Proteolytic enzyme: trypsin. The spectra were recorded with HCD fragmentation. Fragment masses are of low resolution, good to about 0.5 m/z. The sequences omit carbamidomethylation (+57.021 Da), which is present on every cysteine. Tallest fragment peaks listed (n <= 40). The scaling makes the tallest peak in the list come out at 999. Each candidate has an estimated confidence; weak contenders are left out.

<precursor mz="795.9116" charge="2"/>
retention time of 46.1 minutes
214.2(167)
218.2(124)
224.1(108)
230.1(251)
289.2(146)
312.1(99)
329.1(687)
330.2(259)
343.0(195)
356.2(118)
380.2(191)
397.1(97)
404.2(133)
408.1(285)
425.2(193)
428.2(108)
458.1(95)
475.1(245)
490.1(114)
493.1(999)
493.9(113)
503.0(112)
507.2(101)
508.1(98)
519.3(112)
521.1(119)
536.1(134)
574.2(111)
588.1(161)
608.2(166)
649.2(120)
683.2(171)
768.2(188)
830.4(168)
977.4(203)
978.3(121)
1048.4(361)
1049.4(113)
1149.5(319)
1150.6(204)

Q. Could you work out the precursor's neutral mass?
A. 1589.809 Da = 2 × (m/z − 1.00728).

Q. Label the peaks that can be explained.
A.
218.2  y2 +AK
289.2  y3 +A
404.2  y4 +D
475.1  y5 +A
830.4  y8 +NQL
977.4  y9 +F
1048.4  y10 +A
1149.5  y11 +T
214.2  b2 +VN
329.1  b3 +D
458.1  y5-NH3
312.1  b3-NH3
425.2  b4-NH3
978.3  y9 iso1
1049.4  y10 iso1
1150.6  y11 iso1

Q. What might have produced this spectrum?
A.
  VNDLTAFNQLADAAK, 0.99

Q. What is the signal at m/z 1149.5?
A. The peak at m/z 1149.5 is the ion y11, which here means the last 11 residues (TAFNQLADAAK), charge 1+.

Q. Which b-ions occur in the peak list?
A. b2 and b3.

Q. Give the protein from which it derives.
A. Large ribosomal subunit protein bL20 (rplT, P55873), residues 100 to 114.